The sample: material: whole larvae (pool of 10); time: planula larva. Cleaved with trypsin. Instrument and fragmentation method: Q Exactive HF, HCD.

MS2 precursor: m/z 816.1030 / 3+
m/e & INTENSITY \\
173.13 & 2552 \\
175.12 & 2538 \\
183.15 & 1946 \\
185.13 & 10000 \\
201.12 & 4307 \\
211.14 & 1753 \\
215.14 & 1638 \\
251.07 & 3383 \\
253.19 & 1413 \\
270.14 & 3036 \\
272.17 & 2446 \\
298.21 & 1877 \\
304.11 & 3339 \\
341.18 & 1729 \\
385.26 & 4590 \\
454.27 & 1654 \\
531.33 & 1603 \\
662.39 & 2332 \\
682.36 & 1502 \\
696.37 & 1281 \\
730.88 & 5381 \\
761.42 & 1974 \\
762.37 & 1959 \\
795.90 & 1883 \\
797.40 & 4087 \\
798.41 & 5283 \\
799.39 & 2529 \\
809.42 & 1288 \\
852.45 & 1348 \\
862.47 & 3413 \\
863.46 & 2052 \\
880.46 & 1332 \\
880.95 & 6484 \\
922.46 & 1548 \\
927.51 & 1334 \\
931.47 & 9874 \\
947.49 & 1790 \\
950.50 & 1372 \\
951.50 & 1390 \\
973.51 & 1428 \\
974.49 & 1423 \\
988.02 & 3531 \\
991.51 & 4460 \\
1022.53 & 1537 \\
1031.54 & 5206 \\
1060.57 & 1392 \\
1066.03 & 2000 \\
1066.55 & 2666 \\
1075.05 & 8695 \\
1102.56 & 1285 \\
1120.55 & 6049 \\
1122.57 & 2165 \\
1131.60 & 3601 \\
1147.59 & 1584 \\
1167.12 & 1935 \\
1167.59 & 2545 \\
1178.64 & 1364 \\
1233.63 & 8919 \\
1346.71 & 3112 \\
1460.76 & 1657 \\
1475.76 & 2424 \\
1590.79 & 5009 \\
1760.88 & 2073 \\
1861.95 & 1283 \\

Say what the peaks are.
531.33	y_4
761.42	y_6
862.47	y_7
991.51	y_8
1120.55	y_9
1233.63	y_10
1346.71	y_11
1475.76	y_12
1590.79	y_13
795.90	y_13++
852.45	y_14++
1760.88	y_15
880.95	y_15++
1861.95	y_16
931.47	y_16++
988.02	y_17++
1031.54	y_18++
1075.05	y_19++
1131.60	y_20++
1167.12	y_21++
185.13	b_2
298.21	b_3
974.49	y_8-NH3
922.46	y_16-H2O++
1022.53	y_18-H2O++
1066.03	y_19-H2O++
1066.55	y_19-NH3++
1122.57	y_20-H2O++
454.27	b_5-H2O
173.13	internal LS-CO
201.12	internal LS
215.14	internal LT

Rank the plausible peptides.
LALSSLTGIDEILEETTERLDK
Match confidence: 99%

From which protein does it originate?
Laminin subunit beta-1 (PMEA_00027783, A0AAU9XSY2, Pocillopora meandrina), residues 1534 to 1555.